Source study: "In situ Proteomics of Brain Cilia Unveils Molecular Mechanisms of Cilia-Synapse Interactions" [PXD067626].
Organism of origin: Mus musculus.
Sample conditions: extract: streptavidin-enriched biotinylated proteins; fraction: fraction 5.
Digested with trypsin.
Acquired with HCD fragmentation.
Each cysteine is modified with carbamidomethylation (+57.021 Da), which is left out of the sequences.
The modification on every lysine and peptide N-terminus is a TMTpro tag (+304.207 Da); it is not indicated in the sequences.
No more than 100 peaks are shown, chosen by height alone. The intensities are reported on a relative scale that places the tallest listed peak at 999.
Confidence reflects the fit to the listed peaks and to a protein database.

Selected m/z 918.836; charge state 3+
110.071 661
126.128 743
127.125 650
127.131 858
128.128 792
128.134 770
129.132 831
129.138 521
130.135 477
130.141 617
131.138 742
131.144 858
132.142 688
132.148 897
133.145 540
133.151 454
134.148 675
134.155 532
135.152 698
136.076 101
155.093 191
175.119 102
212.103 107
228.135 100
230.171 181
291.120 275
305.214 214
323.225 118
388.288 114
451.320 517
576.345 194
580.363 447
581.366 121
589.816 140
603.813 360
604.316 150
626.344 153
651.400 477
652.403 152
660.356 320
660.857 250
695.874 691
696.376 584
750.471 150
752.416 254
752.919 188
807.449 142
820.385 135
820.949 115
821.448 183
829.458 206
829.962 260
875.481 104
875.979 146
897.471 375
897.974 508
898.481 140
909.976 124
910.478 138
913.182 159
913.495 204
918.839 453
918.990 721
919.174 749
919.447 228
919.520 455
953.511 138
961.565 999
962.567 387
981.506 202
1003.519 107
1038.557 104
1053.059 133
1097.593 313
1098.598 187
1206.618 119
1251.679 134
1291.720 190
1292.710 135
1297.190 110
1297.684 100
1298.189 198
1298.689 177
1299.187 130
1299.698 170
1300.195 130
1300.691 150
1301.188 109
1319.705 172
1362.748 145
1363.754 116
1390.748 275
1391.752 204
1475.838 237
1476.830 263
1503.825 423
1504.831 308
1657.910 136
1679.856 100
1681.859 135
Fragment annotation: 451.320: y1 +K, 580.363: y2 +E, 651.400: y3 +A, 750.471: y4 +V, 961.565: y6 +PN, 1251.679: y8 +HH[Oxidation], 626.344: y8^2, 576.345: b2 +RD, 981.506: b5 +QNY, 1206.618: b8 +PGA, 603.813: b8^2, 1319.705: b9 +I, 660.356: b9^2, 1390.748: b10 +A, 695.874: b10^2, 1503.825: b11 +I, 752.416: b11^2, 820.949: b12^2 +H, 897.471: b13^2 +H[Oxidation], 1097.593: y7-NH3, 829.962: y13-H2O^2, 953.511: a5, 1362.748: a10, 1475.838: a11, 918.839: prec^3, 212.103: int. PN, 291.120: int. HH[Oxidation], 110.071: immonium H, 136.076: immonium Y, 305.214: tag ion, 126.128: reporter, 127.125: reporter, 127.131: reporter, 128.128: reporter, 128.134: reporter, 129.132: reporter, 129.138: reporter, 130.135: reporter, 130.141: reporter, 131.138: reporter, 131.144: reporter, 132.142: reporter, 132.148: reporter, 133.145: reporter, 133.151: reporter, 134.148: reporter, 134.155: reporter, 135.152: reporter, 581.366: y2 iso1, 604.316: b8^2 iso1, 652.403: y3 iso1, 660.857: b9^2 iso1, 696.376: b10^2 iso1, 752.919: b11^2 iso1, 821.448: b12^2 iso1, 897.974: b13^2 iso1, 898.481: b13^2 iso2, 919.174: prec^3 iso1, 962.567: y6 iso1, 1098.598: y7-NH3 iso1, 1363.754: a10 iso1, 1391.752: b10 iso1, 1476.830: a11 iso1, 1504.831: b11 iso1
Ranked matches:
#1 RDQNYPGAIAIHH[Oxidation]PNVAEK (90%)
Elemental formula: C109[13C]14H194N32[15N]4O35
Monoisotopic mass: 2753.4858 Da
Matched intensity: 81%
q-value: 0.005
Source protein: Protease 1 (P15636)
Organism: Achromobacter lyticus
Stretches of unproven order: R1-D2, Q3-Y5, P6-A8, P14-N15